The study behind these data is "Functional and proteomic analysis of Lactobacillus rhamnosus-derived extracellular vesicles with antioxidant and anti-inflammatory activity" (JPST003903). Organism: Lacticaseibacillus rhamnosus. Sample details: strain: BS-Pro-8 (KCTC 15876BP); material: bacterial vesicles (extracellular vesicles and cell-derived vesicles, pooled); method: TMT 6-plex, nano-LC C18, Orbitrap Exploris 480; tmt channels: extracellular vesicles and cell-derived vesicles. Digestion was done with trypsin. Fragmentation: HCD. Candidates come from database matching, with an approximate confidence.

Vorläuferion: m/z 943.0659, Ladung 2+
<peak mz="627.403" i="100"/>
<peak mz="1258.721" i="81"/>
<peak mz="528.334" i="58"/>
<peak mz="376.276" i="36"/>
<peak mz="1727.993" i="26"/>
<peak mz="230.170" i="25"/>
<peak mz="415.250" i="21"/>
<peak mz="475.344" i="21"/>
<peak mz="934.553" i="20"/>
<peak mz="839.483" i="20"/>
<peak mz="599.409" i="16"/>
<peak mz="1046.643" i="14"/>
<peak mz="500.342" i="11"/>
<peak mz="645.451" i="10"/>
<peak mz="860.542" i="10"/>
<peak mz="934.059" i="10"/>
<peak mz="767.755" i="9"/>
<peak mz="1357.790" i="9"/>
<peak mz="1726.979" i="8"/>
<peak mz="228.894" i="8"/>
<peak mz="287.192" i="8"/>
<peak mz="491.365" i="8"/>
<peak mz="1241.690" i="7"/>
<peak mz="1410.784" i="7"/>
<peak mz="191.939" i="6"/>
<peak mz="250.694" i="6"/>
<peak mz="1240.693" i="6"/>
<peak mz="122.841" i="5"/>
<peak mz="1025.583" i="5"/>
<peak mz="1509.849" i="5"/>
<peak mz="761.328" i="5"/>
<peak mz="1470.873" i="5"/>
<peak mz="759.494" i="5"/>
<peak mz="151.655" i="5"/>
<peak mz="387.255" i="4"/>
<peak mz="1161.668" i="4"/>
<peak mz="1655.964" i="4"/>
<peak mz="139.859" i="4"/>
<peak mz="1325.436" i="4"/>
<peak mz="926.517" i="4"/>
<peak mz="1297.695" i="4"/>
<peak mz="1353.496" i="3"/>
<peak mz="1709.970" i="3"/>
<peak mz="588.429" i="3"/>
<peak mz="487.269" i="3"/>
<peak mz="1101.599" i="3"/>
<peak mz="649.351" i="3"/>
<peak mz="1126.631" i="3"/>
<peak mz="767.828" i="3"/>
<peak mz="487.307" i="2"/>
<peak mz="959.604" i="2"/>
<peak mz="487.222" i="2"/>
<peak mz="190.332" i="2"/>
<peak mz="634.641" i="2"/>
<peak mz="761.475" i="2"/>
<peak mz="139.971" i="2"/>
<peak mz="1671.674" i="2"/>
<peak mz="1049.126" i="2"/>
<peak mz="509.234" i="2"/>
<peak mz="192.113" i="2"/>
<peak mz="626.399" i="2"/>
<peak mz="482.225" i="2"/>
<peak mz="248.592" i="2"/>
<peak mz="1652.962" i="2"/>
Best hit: [+229.1629]-GQLVPDSVTNGIVK[+229.1629] (confidence 99%)
Mods: a TMT 6/10/11-plex tag on the N-terminus and a TMT 6/10/11-plex tag on K14; Elemental formula: C78[13C]8H147N19[15N]2O25; Calculated monoisotopic mass: 1884.1086 Da; Mass error: +4.6 ppm; Explained intensity: 77%; Protein's organism: Lacticaseibacillus rhamnosus; Precursor neutral mass: 1884.117 Da; Order not fixed by the main ion series: none
Peak identities:
<peak mz="627.403" i="100"/> b4
<peak mz="1258.721" i="81"/> y10
<peak mz="528.334" i="58"/> b3
<peak mz="376.276" i="36"/> y1
<peak mz="1727.993" i="26"/> ?
<peak mz="230.170" i="25"/> whole tag
<peak mz="415.250" i="21"/> b2
<peak mz="475.344" i="21"/> y2
<peak mz="934.553" i="20"/> precursor-NH3²⁺
<peak mz="839.483" i="20"/> b6
<peak mz="599.409" i="16"/> a4
<peak mz="1046.643" i="14"/> y8
<peak mz="500.342" i="11"/> a3
<peak mz="645.451" i="10"/> y4
<peak mz="860.542" i="10"/> y6
<peak mz="934.059" i="10"/> precursor-H2O²⁺
<peak mz="767.755" i="9"/> ?
<peak mz="1357.790" i="9"/> y11
<peak mz="1726.979" i="8"/> ?
<peak mz="228.894" i="8"/> ?
<peak mz="287.192" i="8"/> b1
<peak mz="491.365" i="8"/> ?
<peak mz="1241.690" i="7"/> y10-NH3
<peak mz="1410.784" i="7"/> b12
<peak mz="191.939" i="6"/> ?
<peak mz="250.694" i="6"/> ?
<peak mz="1240.693" i="6"/> ?
<peak mz="122.841" i="5"/> ?
<peak mz="1025.583" i="5"/> b8
<peak mz="1509.849" i="5"/> b13
<peak mz="761.328" i="5"/> ?
<peak mz="1470.873" i="5"/> y12
<peak mz="759.494" i="5"/> y5
<peak mz="151.655" i="5"/> ?
<peak mz="387.255" i="4"/> a2
<peak mz="1161.668" i="4"/> y9
<peak mz="1655.964" i="4"/> ?
<peak mz="139.859" i="4"/> ?
<peak mz="1325.436" i="4"/> ?
<peak mz="926.517" i="4"/> b7
<peak mz="1297.695" i="4"/> b11
<peak mz="1353.496" i="3"/> ?
<peak mz="1709.970" i="3"/> ?
<peak mz="588.429" i="3"/> y3
<peak mz="487.269" i="3"/> ?
<peak mz="1101.599" i="3"/> ?
<peak mz="649.351" i="3"/> ?
<peak mz="1126.631" i="3"/> b9
<peak mz="767.828" i="3"/> ?
<peak mz="487.307" i="2"/> ?
<peak mz="959.604" i="2"/> y7
<peak mz="487.222" i="2"/> ?
<peak mz="190.332" i="2"/> ?
<peak mz="634.641" i="2"/> ?
<peak mz="761.475" i="2"/> ?
<peak mz="139.971" i="2"/> ?
<peak mz="1671.674" i="2"/> ?
<peak mz="1049.126" i="2"/> ?
<peak mz="509.234" i="2"/> ?
<peak mz="192.113" i="2"/> ?
<peak mz="626.399" i="2"/> ?
<peak mz="482.225" i="2"/> ?
<peak mz="248.592" i="2"/> ?
<peak mz="1652.962" i="2"/> ?